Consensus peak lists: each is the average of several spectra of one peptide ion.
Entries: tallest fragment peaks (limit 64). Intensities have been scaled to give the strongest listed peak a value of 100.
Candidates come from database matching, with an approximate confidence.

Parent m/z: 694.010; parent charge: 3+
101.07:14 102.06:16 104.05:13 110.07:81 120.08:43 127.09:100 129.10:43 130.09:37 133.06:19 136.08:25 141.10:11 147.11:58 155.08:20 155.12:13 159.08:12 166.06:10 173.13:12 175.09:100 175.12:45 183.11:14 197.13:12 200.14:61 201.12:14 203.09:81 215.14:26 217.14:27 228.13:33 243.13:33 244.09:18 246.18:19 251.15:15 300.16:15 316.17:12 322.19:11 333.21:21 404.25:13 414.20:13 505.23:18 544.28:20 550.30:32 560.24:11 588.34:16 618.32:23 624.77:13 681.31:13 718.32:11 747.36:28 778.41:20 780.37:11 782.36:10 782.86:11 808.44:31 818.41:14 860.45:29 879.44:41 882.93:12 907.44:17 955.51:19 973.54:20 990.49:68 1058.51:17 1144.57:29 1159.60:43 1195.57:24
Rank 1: AMIEAGAAAVHFEDQLASVK with a sodium ion in place of a proton (+21.982 Da); the site is not settled, almost certain
Protein: Isocitrate lyase (aceA, P0A9G6)
Location: 174-193
Taxon: Escherichia coli
Interpreted peaks: 147.11 (y_1); 246.18 (y_2); 333.21 (y_3); 404.25 (y_4); 1058.51 (y_9); 1195.57 (y_10); 818.41 (y_16(2+)); 882.93 (y_17(2+)); 203.09 (b_2); 316.17 (b_3); 718.32 (b_14(2+)); 129.10 (y_1-H2O); 130.09 (y_1-NH3); 175.09 (a_2); 101.07 (Q immonium); 102.06 (E immonium); 104.05 (M immonium); 110.07 (H immonium); 120.08 (F immonium)

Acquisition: Sample origin: Escherichia coli. These are HCD spectra.